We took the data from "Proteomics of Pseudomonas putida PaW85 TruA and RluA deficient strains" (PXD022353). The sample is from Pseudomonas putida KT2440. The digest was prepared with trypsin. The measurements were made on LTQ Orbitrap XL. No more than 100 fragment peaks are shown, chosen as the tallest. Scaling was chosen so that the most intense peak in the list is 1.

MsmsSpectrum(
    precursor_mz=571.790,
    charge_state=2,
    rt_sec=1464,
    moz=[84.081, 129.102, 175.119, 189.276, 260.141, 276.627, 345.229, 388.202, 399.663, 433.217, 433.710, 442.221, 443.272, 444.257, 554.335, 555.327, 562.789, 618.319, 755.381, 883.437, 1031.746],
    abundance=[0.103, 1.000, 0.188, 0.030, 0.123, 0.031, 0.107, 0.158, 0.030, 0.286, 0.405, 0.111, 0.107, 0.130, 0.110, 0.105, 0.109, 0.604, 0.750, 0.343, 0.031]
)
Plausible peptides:
* MKQHGTDAVR 0.98
Modifications: none
Formula: C46H79N17O15S
Calculated mass: 1141.5662 Da
Explained intensity: 68%
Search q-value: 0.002
From protein: Transmembrane sensor (PP_0866, Q88PI4)
Precursor neutral mass: 1141.565 Da
Marked peaks:
mz,ion
84.081,imm. K-NH3
175.119,y1
260.141,b2
345.229,y3
388.202,b3
433.217,y8-H2O²⁺
433.710,y8-NH3²⁺
442.221,y8²⁺
562.789,precursor-H2O²⁺
618.319,y6
755.381,y7
883.437,y8